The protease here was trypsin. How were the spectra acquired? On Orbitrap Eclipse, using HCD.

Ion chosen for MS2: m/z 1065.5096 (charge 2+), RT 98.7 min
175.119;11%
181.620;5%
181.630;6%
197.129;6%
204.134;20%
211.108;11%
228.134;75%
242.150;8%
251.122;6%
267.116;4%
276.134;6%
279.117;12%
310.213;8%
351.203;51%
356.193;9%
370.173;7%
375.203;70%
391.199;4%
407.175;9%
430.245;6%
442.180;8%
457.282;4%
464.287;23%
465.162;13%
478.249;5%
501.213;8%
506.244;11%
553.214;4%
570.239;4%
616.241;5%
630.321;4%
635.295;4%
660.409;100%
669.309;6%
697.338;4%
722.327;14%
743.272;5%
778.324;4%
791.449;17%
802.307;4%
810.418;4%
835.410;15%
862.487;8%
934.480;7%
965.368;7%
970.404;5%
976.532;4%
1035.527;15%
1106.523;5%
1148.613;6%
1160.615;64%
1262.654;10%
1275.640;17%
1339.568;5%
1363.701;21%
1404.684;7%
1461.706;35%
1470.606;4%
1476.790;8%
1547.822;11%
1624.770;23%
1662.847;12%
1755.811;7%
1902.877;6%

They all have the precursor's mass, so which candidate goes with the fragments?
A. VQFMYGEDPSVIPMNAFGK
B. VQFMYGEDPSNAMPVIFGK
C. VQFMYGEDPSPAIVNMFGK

B, which is VQFMYGEDPSNAMPVIFGK.

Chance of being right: 0.99
Annotated peaks:
| m/z | ion |
|---|---|
| 204.134 | y2 |
| 351.203 | y3 |
| 464.287 | y4 |
| 660.409 | y6 |
| 791.449 | y7 |
| 862.487 | y8 |
| 976.532 | y9 |
| 1160.615 | y11 |
| 1275.640 | y12 |
| 1404.684 | y13 |
| 1461.706 | y14 |
| 1624.770 | y15 |
| 1755.811 | y16 |
| 1902.877 | y17 |
| 228.134 | b2 |
| 375.203 | b3 |
| 506.244 | b4 |
| 669.309 | b5 |
| 970.404 | b8 |
| 1339.568 | b12 |
| 1470.606 | b13 |
| 211.108 | b2-NH3 |
| 478.249 | a4 |
| 197.129 | internal PV |
| 251.122 | internal FM-CO |
| 276.134 | internal QF |
| 279.117 | internal FM |
| 310.213 | internal PVI |
| 370.173 | internal PSNA |
| 407.175 | internal QFM |
| 442.180 | internal FMY |
| 457.282 | internal PVIF |
| 465.162 | internal YGED |
| 501.213 | internal PSNAM |
| 570.239 | internal QFMY |
Probable co-eluting peptide: LQNLDALTNLTVLSMQSNR, charge 2, m/z 1066.06; its peaks: y1 175.119, b2 242.150, b3 356.193, y5 635.295, y6 722.327, y7 835.410, y8 934.480, y9 1035.527, y10 1148.613, y11 1262.654, y12 1363.701, y13 1476.790, y14 1547.822, y15 1662.847